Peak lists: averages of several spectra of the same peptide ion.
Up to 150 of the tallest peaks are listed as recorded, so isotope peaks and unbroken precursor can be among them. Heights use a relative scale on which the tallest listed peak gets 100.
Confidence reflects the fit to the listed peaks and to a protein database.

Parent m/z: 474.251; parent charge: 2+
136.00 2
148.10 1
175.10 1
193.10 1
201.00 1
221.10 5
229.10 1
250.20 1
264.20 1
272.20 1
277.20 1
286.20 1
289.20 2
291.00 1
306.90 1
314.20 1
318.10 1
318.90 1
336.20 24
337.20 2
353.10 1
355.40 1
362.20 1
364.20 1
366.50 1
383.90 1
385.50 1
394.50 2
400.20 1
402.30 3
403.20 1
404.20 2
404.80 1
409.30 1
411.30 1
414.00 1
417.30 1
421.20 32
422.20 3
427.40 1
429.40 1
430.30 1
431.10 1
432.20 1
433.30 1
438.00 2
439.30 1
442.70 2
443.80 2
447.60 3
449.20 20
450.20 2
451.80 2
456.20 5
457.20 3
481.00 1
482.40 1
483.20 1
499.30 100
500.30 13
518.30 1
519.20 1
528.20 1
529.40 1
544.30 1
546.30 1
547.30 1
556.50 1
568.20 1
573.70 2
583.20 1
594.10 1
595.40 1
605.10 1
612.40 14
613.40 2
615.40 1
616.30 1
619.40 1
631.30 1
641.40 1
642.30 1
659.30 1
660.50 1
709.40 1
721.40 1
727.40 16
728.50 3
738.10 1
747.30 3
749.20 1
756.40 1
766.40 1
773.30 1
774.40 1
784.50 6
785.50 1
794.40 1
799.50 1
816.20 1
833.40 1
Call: YGDLPLNR
Confidence: very strong, 99%
PTMs: none | Chemical formula: C42H66N12O13 | Share of listed intensity explained: 74% | Protein match: Aspartate--tRNA ligase, cytoplasmic (dps1, O74407) | Protein's organism: Schizosaccharomyces pombe
Fragment annotation: 499.30 y(4), 421.20 a(4), 336.20 b(3), 449.20 b(4), 727.40 y(6), 612.40 y(5), 500.30 y(4) 13C, 784.50 y(7), 221.10 b(2), 728.50 y(6) 13C, 402.30 y(3), 613.40 y(5) 13C, 450.20 b(4) 13C, 785.50 y(7) 13C

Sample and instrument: The sample originates from Schizosaccharomyces pombe. Dissociation method: CID. Low-resolution MS/MS; allow 0.5 m/z on fragment masses.